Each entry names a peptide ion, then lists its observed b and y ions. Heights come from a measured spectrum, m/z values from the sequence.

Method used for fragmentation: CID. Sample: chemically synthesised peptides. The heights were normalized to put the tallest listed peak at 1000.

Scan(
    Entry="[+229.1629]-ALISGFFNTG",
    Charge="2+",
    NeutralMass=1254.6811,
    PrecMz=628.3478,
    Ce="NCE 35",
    x=[291.13, 414.29, 438.20, 527.38, 585.27, 729.32, 818.50, 965.57, 1079.61],
    ab=[77, 77, 308, 538, 77, 385, 1000, 538, 385],
    ion=["y3", "b2", "y4", "b3", "y5", "y7", "b6", "b7", "b8"]
)

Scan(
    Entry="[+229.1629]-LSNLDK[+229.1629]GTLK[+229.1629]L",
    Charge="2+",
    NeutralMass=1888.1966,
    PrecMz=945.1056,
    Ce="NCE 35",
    x=[343.25, 430.29, 489.36, 544.33, 559.39, 565.35, 602.44, 616.90, 644.39, 657.41, 673.44, 700.93, 703.49, 730.47, 760.51, 772.44, 773.98, 879.56, 1117.77, 1129.70, 1186.72, 1232.80, 1287.77, 1345.88, 1400.85, 1459.92, 1546.96],
    ab=[80, 70, 130, 90, 620, 20, 80, 80, 40, 130, 60, 240, 40, 40, 170, 870, 280, 1000, 700, 110, 40, 100, 50, 40, 90, 50, 90],
    ion=["b1", "b2", "y2", "b3", "y6++", "b6++", "y3", "y7++", "b8++", "b4", "y8++", "b9++", "y4", "y9++", "y5", "b5", "y10++", "b10++", "y6", "b6", "b7", "y7", "b8", "y8", "b9", "y9", "y10"]
)

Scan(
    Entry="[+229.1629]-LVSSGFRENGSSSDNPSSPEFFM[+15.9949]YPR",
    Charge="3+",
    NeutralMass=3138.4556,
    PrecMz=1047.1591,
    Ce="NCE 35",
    x=[343.25, 442.32, 769.39, 826.91, 876.41, 883.93, 932.40, 960.91, 976.58, 1005.45, 1017.93, 1102.50, 1132.54, 1189.53, 1206.07, 1276.68, 1279.60, 1349.58, 1373.62, 1399.11, 1483.18, 1487.66, 1652.81],
    ab=[23, 23, 23, 1000, 68, 159, 45, 23, 91, 45, 68, 68, 91, 23, 23, 23, 45, 68, 68, 45, 23, 205, 23],
    ion=["b1", "b2", "b13++", "b14++", "y6", "b15++", "y16++", "y17++", "b7", "y7", "y18++", "y8", "b20++", "y9", "b21++", "b10", "b22++", "y24++", "y11", "y25++", "b25++", "y12", "b14"]
)

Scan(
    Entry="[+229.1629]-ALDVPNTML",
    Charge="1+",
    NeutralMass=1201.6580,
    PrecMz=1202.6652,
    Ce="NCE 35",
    x=[414.29, 529.32, 575.29, 628.39, 674.35, 725.44, 839.48, 940.53, 1071.57],
    ab=[60, 1000, 60, 860, 30, 20, 70, 160, 330],
    ion=["b2", "b3", "y5", "b4", "y6", "b5", "b6", "b7", "b8"]
)

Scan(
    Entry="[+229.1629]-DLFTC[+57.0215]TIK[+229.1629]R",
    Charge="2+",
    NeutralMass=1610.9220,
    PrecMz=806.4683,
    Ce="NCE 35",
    x=[345.20, 458.28, 504.30, 532.38, 577.83, 605.35, 634.37, 645.46, 706.40, 719.41, 746.51, 866.43, 906.54, 967.48, 1007.59, 1080.56, 1154.66, 1267.74, 1437.82],
    ab=[150, 90, 20, 40, 60, 90, 1000, 30, 70, 220, 40, 30, 50, 40, 130, 30, 110, 130, 100],
    ion=["b1", "b2", "y6++", "y2", "y7++", "b3", "y8++", "y3", "b4", "b8++", "y4", "b5", "y5", "b6", "y6", "b7", "y7", "y8", "b8"]
)

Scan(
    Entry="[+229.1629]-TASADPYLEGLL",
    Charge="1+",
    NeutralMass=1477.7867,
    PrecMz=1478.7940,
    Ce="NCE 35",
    x=[489.29, 560.32, 675.35, 772.40, 804.45, 935.47, 1048.55, 1177.59, 1234.62, 1347.70],
    ab=[50, 50, 1000, 10, 30, 110, 170, 300, 170, 370],
    ion=["b3", "b4", "b5", "b6", "y7", "b7", "b8", "b9", "b10", "b11"]
)

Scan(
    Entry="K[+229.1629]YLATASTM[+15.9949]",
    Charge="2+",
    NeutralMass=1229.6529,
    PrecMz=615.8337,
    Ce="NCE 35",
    x=[267.10, 354.13, 425.17, 439.27, 482.79, 521.33, 526.22, 533.31, 597.25, 634.41, 705.45, 710.34, 806.50, 877.53, 964.57, 1065.61],
    ab=[250, 360, 200, 100, 70, 130, 280, 490, 100, 130, 370, 130, 320, 1000, 450, 320],
    ion=["y2", "y3", "y4", "b6++", "b7++", "b2", "y5", "b8++", "y6", "b3", "b4", "y7", "b5", "b6", "b7", "b8"]
)

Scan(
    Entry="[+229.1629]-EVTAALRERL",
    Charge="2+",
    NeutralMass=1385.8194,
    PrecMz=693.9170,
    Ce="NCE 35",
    x=[359.21, 458.28, 514.81, 550.32, 559.33, 628.37, 686.43, 1099.63],
    ab=[77, 77, 77, 154, 231, 1000, 308, 154],
    ion=["b1", "b2", "y9++", "b8++", "b3", "b9++", "y5", "b8"]
)

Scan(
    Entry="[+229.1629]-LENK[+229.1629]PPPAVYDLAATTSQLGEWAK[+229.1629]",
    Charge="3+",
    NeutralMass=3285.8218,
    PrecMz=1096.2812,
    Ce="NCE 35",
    x=[343.25, 376.28, 447.31, 472.30, 530.80, 569.36, 574.32, 586.34, 624.84, 633.39, 653.40, 702.93, 710.89, 746.40, 762.43, 784.47, 802.95, 819.46, 841.98, 860.46, 898.52, 932.54, 934.04, 941.99, 943.60, 969.56, 991.53, 1020.08, 1040.65, 1060.60, 1070.61, 1075.57, 1114.12, 1124.10, 1137.70, 1147.63, 1172.62, 1178.15, 1234.76, 1248.68, 1263.20, 1305.79, 1327.73, 1349.73, 1351.25, 1404.86, 1408.27, 1420.76, 1456.28, 1472.79, 1491.80, 1567.92, 1604.88, 1682.95, 1719.91, 1796.04, 1867.07],
    ab=[22, 156, 100, 22, 22, 11, 78, 22, 22, 156, 22, 44, 100, 22, 89, 33, 33, 355, 144, 22, 244, 256, 278, 44, 111, 267, 33, 244, 100, 1000, 144, 178, 78, 22, 22, 178, 44, 278, 633, 156, 189, 44, 189, 122, 56, 11, 33, 422, 467, 22, 78, 22, 33, 33, 11, 22, 11],
    ion=["b1", "y1", "y2", "b2", "y7++", "b6++", "y8++", "b3", "y9++", "y3", "b8++", "b9++", "y11++", "y12++", "y4", "b10++", "y13++", "y5", "b11++", "y14++", "b12++", "y6", "b13++", "y15++", "b4", "b14++", "y16++", "b15++", "b5", "y7", "b16++", "y18++", "b17++", "y19++", "b6", "y8", "y20++", "b18++", "b7", "y9", "b20++", "b8", "b21++", "y10", "y21++", "b9", "y22++", "y11", "b23++", "y23++", "y12", "b10", "y13", "b11", "y14", "b12", "b13"]
)

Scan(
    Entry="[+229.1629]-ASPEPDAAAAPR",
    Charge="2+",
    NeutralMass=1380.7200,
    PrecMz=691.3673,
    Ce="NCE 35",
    x=[272.17, 301.21, 343.21, 388.24, 414.25, 485.29, 556.32, 614.33, 768.40, 826.41, 897.45, 968.49, 994.50, 1039.53, 1081.53, 1110.56, 1207.62],
    ab=[40, 150, 20, 240, 20, 110, 1000, 360, 370, 800, 50, 40, 430, 80, 250, 160, 20],
    ion=["y2", "b1", "y3", "b2", "y4", "b3", "y6", "b4", "y8", "b6", "b7", "b8", "y10", "b9", "y11", "b10", "b11"]
)